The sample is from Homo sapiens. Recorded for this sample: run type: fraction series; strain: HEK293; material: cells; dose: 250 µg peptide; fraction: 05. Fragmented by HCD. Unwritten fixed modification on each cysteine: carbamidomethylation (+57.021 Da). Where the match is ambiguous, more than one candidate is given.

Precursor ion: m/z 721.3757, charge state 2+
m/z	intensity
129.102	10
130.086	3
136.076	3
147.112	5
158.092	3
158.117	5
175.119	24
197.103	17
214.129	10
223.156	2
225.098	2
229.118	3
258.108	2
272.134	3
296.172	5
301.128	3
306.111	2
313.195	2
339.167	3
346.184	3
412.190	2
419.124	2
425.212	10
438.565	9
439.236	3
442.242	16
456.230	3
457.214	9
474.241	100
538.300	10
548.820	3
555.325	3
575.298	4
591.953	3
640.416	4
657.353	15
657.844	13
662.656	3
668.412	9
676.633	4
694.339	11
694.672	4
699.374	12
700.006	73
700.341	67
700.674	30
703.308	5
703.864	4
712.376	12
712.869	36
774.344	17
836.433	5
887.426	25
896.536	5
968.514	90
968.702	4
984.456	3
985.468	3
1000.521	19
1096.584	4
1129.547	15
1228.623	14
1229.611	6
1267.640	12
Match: GRVEIIANDQGNR, probability 0.50 or GRVEILANDQGNR, probability 0.50
Leucine and isoleucine cannot be told apart here.
Interpreted peaks, taking the likeliest candidate: {"158.092": "y1-NH3", "175.119": "y1", "197.103": "b2-NH3", "214.129": "b2", "229.118": "int VE", "272.134": "y2-NH3", "296.172": "b3-NH3", "313.195": "b3", "346.184": "y3", "425.212": "b4-NH3", "442.242": "b4", "456.230": "y4-H2O", "457.214": "y4-NH3", "474.241": "y4", "538.300": "b5-NH3", "555.325": "b5", "640.416": "a6", "668.412": "b6", "703.308": "y6", "712.376": "parent-H2O++", "712.869": "parent-NH3++", "774.344": "y7", "887.426": "y8", "968.514": "b9", "1000.521": "y9", "1096.584": "b10", "1129.547": "y10", "1228.623": "y11", "1267.640": "b12"}